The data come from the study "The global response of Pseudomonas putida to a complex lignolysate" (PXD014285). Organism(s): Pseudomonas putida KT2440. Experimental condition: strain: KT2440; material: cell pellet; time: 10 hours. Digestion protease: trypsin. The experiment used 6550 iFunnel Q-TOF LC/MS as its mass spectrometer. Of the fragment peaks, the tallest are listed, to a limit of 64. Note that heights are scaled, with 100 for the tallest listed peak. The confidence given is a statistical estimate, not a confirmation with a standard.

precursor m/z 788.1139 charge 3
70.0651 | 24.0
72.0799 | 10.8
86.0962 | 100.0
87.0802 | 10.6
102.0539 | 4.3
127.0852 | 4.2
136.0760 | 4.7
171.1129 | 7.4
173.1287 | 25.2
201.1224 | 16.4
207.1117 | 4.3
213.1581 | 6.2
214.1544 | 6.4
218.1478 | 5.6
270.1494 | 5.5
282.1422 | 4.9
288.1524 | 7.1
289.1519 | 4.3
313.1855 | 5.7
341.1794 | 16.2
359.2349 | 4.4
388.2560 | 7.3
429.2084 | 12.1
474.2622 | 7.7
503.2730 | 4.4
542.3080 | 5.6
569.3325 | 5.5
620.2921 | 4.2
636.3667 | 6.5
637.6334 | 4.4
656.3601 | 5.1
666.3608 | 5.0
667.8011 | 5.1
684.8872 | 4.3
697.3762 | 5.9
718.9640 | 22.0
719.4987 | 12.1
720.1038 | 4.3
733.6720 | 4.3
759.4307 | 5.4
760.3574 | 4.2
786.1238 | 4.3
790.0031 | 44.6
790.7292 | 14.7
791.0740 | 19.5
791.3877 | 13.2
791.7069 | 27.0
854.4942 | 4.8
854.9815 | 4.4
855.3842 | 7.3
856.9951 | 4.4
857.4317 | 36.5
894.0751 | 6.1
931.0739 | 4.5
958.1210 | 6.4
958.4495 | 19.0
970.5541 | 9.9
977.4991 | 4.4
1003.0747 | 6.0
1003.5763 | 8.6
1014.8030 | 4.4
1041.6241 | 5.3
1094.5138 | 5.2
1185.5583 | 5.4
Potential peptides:
  SISAPLSPLQAQQAIVQELAVAK [very likely]
Error: -2.9 ppm
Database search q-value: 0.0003
Organism: Pseudomonas putida
Residues the ladder does not order: S1-I2, A4-L6, P8-Q10, A11-Q13, A14-L19, A20-V21, A22-K23
Identified fragments: 70.0651 imm(P), 72.0799 imm(V), 86.0962 imm(L/I), 102.0539 imm(E), 173.1287 a2, 201.1224 b2, 218.1478 y2, 270.1494 b3-H2O, 288.1524 b3, 313.1855 internal-LQA, 341.1794 b4-H2O, 388.2560 y4, 569.3325 b6, 636.3667 internal-PLSPLQ, 656.3601 b7, 684.8872 y13^2, 1041.6241 y10